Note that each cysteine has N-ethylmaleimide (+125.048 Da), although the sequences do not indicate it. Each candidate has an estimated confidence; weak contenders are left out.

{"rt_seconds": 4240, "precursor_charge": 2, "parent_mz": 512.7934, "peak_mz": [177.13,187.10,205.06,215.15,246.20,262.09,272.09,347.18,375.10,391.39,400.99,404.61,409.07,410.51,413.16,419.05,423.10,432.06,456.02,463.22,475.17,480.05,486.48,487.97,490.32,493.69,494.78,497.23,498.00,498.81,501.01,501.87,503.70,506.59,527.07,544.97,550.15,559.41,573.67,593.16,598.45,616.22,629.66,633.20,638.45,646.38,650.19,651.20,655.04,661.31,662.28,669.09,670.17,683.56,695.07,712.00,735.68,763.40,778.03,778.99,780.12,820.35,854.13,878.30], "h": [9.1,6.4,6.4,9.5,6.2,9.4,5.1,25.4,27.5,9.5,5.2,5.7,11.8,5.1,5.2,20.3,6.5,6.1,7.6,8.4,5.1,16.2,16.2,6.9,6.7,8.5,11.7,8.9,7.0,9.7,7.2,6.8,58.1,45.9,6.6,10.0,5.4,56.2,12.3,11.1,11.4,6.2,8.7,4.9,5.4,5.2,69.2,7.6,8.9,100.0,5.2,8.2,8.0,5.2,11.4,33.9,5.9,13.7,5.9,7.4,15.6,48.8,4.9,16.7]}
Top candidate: GFGLGLAYVK (confidence 99%)
Modified residues: none
Elemental formula: C50H77N11O12
Theoretical neutral mass: 1023.5753 Da
Matched intensity: 41%
Bond coverage: 8 of 9
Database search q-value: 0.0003
Measured neutral mass: 1023.572 Da
Stretches of unproven order: G1-F2
Peak assignments: 246.20 y2; 409.07 y3; 480.05 y4; 593.16 y5; 650.19 y6; 763.40 y7; 820.35 y8; 205.06 b2; 262.09 b3; 375.10 b4; 432.06 b5; 544.97 b6; 616.22 b7; 878.30 b9; 633.20 y6-NH3; 187.10 b2-H2O; 527.07 b6-H2O; 177.13 a2; 347.18 a4; 503.70 prec-H2O^2+; 651.20 y6 13C

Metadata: Digestion was done with trypsin. How were the spectra acquired? On Orbitrap Fusion Lumos, using CID. Low-resolution MS/MS; allow 0.5 m/z on fragment masses.